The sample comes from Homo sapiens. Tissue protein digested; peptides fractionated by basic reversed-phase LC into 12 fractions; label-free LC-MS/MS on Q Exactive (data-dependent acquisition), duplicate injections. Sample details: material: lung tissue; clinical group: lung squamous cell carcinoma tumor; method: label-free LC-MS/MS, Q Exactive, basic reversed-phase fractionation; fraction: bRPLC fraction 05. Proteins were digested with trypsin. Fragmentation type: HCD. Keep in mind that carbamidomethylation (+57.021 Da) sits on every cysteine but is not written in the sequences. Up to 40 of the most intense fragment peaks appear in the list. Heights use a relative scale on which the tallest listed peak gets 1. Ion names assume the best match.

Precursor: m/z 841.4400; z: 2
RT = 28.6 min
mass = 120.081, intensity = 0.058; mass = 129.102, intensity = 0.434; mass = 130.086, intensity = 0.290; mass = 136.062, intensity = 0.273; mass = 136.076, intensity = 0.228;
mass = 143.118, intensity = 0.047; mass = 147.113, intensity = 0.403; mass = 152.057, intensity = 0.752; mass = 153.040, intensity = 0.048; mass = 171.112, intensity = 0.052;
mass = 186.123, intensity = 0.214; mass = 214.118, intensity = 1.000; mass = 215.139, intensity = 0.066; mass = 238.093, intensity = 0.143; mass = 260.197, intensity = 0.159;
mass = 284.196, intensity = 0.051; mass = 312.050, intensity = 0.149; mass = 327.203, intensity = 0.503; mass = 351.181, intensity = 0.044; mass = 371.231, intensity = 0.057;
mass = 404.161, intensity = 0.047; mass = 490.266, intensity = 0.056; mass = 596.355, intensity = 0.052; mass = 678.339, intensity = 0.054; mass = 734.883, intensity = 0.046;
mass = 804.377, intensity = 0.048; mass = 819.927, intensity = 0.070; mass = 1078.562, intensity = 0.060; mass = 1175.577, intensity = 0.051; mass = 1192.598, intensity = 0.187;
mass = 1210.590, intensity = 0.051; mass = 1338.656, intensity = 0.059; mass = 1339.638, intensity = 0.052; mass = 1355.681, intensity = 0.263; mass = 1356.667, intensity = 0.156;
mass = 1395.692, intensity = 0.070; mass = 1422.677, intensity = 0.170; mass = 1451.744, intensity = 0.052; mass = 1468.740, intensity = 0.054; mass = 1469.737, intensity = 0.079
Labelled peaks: 214.118 = b2 | 327.203 = b3 | 129.102 = y1-H2O | 147.113 = y1 | 130.086 = y1-NH3 | 1355.681 = y10 | 136.076 = imm Y | 186.123 = a2 | 1192.598 = y9 | 1422.677 = b11 | 260.197 = y2 | 1078.562 = y8 | 371.231 = y3-H2O | 490.266 = b4 | 678.339 = y10^2+ | 1175.577 = y9-NH3 | 734.883 = y11^2+
Sequences that fit:
  [Carbamyl]-AVLYNYRQNQELK - high
Mods: carbamylation on the N-terminus | Theoretical neutral mass: 1680.8584 Da | Error: +4.2 ppm | Bonds covered: 6 of 12 | Source protein: Complement C3 (C3, P01024) | Taxon: Homo sapiens | Measured neutral mass: 1680.865 Da